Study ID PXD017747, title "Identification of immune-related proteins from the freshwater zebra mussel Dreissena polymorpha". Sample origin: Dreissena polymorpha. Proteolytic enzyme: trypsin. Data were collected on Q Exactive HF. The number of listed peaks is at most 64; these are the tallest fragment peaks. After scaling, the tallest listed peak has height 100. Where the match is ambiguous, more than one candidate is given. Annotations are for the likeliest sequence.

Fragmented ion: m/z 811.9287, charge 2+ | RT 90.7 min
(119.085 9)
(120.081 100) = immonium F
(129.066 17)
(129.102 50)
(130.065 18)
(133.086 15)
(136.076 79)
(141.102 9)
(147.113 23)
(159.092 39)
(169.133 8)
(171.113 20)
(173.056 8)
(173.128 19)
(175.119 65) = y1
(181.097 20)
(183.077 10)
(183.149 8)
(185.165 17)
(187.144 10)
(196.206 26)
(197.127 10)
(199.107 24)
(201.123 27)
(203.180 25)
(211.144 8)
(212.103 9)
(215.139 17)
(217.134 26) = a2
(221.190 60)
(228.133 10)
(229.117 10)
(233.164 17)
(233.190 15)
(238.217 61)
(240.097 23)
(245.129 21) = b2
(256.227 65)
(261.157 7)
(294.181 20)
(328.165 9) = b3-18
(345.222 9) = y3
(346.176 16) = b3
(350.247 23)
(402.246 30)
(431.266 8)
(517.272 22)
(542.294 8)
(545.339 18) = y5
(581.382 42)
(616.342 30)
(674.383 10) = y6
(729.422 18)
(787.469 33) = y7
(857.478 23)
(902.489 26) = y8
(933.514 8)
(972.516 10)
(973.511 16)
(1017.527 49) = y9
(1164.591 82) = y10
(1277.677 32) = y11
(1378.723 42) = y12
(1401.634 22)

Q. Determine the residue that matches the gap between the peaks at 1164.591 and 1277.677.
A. Peak-to-peak difference 113.086; matches leucine or isoleucine (L/I), residue mass 113.084.

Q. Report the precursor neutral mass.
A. With 1.00728 as the proton mass, (m/z − 1.00728) × 2 = 1621.843 Da.

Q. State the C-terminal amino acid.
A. R = arginine.

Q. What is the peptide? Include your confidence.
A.
- FPTLFDDLESIGIR - 99%